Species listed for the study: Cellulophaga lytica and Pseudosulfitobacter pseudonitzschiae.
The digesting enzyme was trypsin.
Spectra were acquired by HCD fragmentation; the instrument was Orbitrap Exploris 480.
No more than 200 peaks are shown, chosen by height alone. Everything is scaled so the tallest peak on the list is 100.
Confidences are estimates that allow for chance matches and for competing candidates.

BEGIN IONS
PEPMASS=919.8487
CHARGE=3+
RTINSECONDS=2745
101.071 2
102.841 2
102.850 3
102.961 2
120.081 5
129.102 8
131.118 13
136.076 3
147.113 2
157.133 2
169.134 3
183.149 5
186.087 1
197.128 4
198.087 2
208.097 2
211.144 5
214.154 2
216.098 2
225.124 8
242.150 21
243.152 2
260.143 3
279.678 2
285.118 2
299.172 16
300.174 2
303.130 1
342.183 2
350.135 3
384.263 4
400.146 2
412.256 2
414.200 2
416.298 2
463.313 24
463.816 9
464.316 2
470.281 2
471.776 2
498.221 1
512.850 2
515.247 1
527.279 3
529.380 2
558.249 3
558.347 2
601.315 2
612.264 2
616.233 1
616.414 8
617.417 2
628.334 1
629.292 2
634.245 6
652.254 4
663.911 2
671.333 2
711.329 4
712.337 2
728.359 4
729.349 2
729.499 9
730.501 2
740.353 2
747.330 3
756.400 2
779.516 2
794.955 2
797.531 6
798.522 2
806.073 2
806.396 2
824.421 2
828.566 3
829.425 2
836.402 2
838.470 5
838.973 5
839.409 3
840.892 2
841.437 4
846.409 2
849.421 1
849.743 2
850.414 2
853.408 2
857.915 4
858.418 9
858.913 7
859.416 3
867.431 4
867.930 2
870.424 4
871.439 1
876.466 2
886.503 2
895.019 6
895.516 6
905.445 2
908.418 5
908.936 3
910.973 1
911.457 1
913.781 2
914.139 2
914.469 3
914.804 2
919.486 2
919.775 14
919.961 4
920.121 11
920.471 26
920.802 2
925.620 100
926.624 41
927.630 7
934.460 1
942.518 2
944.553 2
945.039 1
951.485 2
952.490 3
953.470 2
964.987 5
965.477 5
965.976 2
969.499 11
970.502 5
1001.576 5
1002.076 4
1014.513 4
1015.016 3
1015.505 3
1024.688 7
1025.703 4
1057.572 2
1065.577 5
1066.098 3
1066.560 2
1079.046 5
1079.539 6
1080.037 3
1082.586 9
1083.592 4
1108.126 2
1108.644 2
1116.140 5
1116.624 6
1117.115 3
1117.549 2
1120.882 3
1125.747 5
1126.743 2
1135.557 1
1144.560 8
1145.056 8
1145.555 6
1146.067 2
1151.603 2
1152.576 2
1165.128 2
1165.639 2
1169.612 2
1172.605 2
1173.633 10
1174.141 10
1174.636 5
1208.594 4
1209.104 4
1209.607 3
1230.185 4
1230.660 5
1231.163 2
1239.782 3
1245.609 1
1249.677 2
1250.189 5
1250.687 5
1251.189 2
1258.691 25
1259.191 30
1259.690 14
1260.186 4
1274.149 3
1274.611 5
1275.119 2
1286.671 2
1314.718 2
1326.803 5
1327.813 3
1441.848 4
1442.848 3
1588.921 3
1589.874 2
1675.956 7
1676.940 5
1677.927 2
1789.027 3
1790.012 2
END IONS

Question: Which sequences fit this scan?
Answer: LQGLDTQNVISFDSNTVPVLSILRK, 0.99

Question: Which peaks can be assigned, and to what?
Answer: y1+ = 147.11 | y3+ = 416.30 | y4+ = 529.38 | y5+ = 616.41 | y6+ = 729.50 | y7+ = 828.57 | y8+ = 925.62 | y8++ = 463.31 | y9+ = 1024.69 | y9++ = 512.85 | y10+ = 1125.75 | y11+ = 1239.78 | y12+ = 1326.80 | y12++ = 663.91 | y13+ = 1441.85 | y14+ = 1588.92 | y14++ = 794.96 | y15+ = 1675.96 | y15++ = 838.47 | y16+ = 1789.03 | y16++ = 895.02 | y17++ = 944.55 | y18++ = 1001.58 | y20++ = 1116.14 | y21++ = 1173.63 | y22++ = 1230.19 | y23++ = 1258.69 | b2+ = 242.15 | b3+ = 299.17 | b4+ = 412.26 | b5+ = 527.28 | b6+ = 628.33 | b7+ = 756.40 | b8+ = 870.42 | b9+ = 969.50 | b10+ = 1082.59 | b11+ = 1169.61 | y1-H2O+ = 129.10 | y16-NH3++ = 886.50 | y21-NH3++ = 1165.13 | y23-H2O++ = 1249.68 | y23-NH3++ = 1250.19 | b2-NH3+ = 225.12 | b8-NH3+ = 853.41 | b9-H2O+ = 951.49 | b9-NH3+ = 952.49 | b10-NH3+ = 1065.58 | b11-H2O+ = 1151.60 | b11-NH3+ = 1152.58 | a2+ = 214.15 | a4+ = 384.26 | int VP-CO = 169.13 | int QG = 186.09 | int VP = 197.13 | int NT-H2O = 198.09 | int NT = 216.10 | int SNT-H2O = 285.12 | int SNT = 303.13 | int SFD = 350.14 | int QGLD = 414.20 | immonium Q = 101.07 | immonium F = 120.08 | b2+ isotope = 243.15 | b3+ isotope = 300.17 | y8++ isotope = 463.82 | y8++ 2nd isotope = 464.32 | y5+ isotope = 617.42 | y6+ isotope = 730.50 | y15++ isotope = 838.97 | y16++ isotope = 895.52 | y8+ isotope = 926.62 | y8+ 2nd isotope = 927.63 | b9+ isotope = 970.50 | y18++ isotope = 1002.08 | b10+ isotope = 1083.59 | y10+ isotope = 1126.74 | y21-NH3++ isotope = 1165.64 | y21++ isotope = 1174.14 | y21++ 2nd isotope = 1174.64 | y23-NH3++ isotope = 1250.69 | y23-NH3++ 2nd isotope = 1251.19 | y23++ isotope = 1259.19 | y23++ 2nd isotope = 1259.69 | y23++ 3rd isotope = 1260.19 | y12+ isotope = 1327.81 | y13+ isotope = 1442.85

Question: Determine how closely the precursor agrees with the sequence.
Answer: The theoretical value, m/z 919.8430, yields a relative error of +6.2 ppm.

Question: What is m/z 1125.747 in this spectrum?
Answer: m/z 1125.747 is due to y10+, that is, the last 10 residues (TVPVLSILRK), charge 1+.

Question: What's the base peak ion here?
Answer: m/z 925.620 is y8+: the last 8 residues (PVLSILRK), charge 1+.

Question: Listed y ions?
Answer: y1, y3, y4, y5, y6, y7, y8, y9, y10, y11, y12, y13, y14, y15, y16, y17, y18, y20, y21, y22 and y23.